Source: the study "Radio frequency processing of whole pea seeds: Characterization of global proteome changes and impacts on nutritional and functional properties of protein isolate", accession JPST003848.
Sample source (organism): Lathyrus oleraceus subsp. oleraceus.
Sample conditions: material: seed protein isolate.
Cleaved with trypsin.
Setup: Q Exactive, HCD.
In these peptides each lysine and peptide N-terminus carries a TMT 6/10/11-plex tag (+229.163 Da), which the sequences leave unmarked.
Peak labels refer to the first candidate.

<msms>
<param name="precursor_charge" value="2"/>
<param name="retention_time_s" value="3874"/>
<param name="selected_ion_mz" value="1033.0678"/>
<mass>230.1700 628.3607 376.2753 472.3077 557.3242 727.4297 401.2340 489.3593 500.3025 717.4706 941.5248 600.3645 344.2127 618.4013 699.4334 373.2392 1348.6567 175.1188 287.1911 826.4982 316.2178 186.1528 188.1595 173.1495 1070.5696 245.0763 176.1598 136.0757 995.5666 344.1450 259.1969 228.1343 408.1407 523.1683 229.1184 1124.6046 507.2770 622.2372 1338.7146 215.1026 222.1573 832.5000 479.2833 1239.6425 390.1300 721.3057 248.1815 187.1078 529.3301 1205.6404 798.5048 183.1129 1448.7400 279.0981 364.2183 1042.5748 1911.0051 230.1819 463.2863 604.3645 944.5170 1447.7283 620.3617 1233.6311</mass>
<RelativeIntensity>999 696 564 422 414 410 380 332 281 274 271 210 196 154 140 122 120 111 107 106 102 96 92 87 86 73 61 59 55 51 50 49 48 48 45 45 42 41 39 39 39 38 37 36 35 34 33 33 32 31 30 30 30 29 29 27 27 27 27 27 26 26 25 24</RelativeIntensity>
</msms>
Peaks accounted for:
230.1700	cleaved tag
628.3607	b6
376.2753	y1
472.3077	a4
557.3242	b5
727.4297	b7
401.2340	b3
489.3593	y2
500.3025	b4
717.4706	y4
941.5248	b9
600.3645	a6
344.2127	b2
618.4013	y3
699.4334	a7
373.2392	a3
1348.6567	b12
287.1911	b1
826.4982	b8
316.2178	a2
1070.5696	b10
245.0763	internal DE
136.0757	Y immonium
995.5666	y6
344.1450	internal VDE
259.1969	a1
228.1343	internal VGA
408.1407	internal DEY
523.1683	internal DEYD
229.1184	internal VE
1124.6046	y7
215.1026	internal VD
832.5000	y5
390.1300	internal DEY-H2O
187.1078	internal VD-CO
529.3301	a5
1205.6404	a11
798.5048	a8
1448.7400	b13 iso1
279.0981	internal YD
1042.5748	a10
1447.7283	b13
1233.6311	b11
Ranked matches: {"GGGVGAVVDEYDVELK": "very high, 99%"}
Mods: only the fixed ones
Backbone bonds with an ion: 15 of 15
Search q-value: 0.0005